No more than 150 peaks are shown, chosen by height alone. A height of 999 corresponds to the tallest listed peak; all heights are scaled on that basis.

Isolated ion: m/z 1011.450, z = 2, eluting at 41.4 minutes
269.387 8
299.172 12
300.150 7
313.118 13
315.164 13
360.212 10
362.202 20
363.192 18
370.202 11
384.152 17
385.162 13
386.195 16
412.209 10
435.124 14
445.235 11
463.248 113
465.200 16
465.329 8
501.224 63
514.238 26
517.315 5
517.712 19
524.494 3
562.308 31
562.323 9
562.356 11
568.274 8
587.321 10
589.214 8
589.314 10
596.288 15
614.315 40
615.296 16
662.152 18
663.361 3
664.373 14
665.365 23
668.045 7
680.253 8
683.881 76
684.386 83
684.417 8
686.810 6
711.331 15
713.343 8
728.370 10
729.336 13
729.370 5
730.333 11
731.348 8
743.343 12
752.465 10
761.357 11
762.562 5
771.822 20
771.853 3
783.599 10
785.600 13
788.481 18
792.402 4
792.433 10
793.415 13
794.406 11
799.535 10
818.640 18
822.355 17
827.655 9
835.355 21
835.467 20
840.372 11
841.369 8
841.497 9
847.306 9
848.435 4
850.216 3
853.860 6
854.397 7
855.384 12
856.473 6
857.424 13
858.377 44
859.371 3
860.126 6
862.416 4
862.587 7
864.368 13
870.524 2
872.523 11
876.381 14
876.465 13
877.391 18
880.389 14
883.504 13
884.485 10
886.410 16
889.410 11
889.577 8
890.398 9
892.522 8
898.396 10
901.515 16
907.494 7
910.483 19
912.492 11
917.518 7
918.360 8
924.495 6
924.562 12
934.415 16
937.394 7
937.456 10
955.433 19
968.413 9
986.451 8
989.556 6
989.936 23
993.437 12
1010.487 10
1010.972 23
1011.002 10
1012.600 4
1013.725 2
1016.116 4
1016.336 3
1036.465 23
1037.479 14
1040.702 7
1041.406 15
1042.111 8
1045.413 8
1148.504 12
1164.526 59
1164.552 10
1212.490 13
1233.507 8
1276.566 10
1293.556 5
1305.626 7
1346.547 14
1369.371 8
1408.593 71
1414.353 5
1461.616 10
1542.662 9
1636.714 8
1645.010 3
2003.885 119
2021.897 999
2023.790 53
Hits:
  GGTVADLDEQDEETVTTGGK (0.90)
PTMs: none; Explained intensity: 50%; Bond coverage: 12 of 19; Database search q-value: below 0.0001; Source protein: SWI/SNF related, matrix associated, actin dependent regulator of chromatin subfamily c member 1 (SMARCC1, F1MYU1); Location: 604-623; Neutral mass: 2020.885 Da
Fragment annotation:
315.164 b4
362.202 y4
386.195 b5
445.235 y5-18
463.248 y5
501.224 b6
562.323 y6
614.315 b7
663.361 y7
711.331 b8-18
729.336 b8
730.333 b8 M+1
761.357 y14^2+
792.402 y8
840.372 b9-18
841.369 b9-18 M+1
858.377 b9
968.413 b10-18
986.451 b10
1036.465 y10
1164.526 y11
1212.490 b12-18
1276.566 y12-17
1293.556 y12
1408.593 y13
1636.714 y15
2021.897 p

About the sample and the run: The sample is from Bos taurus. Sample conditions: strain: Holstein (donor dams); material: pooled embryos; setting: developed in vivo; time: blastocyst. The peptides come from proteins digested with trypsin. The experiment used timsTOF Pro as its mass spectrometer.